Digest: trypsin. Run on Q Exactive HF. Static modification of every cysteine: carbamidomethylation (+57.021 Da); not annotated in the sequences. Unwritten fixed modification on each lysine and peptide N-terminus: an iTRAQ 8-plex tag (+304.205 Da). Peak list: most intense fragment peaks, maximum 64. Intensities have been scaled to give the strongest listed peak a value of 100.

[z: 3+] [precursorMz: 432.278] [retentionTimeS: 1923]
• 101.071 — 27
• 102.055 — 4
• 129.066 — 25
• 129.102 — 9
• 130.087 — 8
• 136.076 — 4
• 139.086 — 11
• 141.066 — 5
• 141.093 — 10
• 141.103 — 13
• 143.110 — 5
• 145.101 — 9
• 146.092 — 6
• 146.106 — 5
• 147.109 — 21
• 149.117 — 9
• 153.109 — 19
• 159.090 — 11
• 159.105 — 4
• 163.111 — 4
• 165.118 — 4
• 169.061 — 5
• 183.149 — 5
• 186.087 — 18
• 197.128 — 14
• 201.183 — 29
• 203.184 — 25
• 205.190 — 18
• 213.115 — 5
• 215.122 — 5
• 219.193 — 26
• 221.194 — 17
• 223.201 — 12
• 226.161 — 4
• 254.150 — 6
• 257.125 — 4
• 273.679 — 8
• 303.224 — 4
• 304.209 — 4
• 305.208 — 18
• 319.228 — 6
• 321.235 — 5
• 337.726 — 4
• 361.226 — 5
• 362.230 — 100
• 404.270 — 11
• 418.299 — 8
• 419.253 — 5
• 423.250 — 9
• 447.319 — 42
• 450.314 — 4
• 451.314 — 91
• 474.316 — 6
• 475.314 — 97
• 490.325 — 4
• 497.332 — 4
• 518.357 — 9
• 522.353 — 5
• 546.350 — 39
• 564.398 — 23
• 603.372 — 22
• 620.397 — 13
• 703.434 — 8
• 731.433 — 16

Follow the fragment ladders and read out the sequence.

The precursor's neutral mass is 1293.812 Da, given m/z 432.278 and charge 3+.

For the b series, read from the N-terminus and start from a proton (1.007):
b1 362.230: +361.223 = G with the terminal +304.21
b2 475.314: +113.084 = L/I
b3 546.350: +71.036 = A
b4 603.372: +57.022 = G
b5 731.433: +128.061 = Q
Interval from the last b ion to the full peptide (MH+ less H2O): 545.38 = a gap (could be K(+304.21) + L/I, in either order)

Putting the steps together: GLAGQ[545.38]. This is not a full sequence. I and L are not distinguished.

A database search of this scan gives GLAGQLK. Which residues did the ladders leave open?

LK(itraq8) weighs 545.384, for the gap of 545.38.
Its calculated mass is 1293.823 Da, and the precursor gives 1293.812.

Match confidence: confident
Annotation:
ion	m/z
b1	362.230
b2	475.314
y1	451.314
a2	447.319
b3	546.350
immonium Q	101.071
AG internal	129.066
y2	564.398
b4	603.372
GQ internal	186.087
cleaved tag	305.208
b5	731.433
a3	518.357
a5	703.434
y1^2+	226.161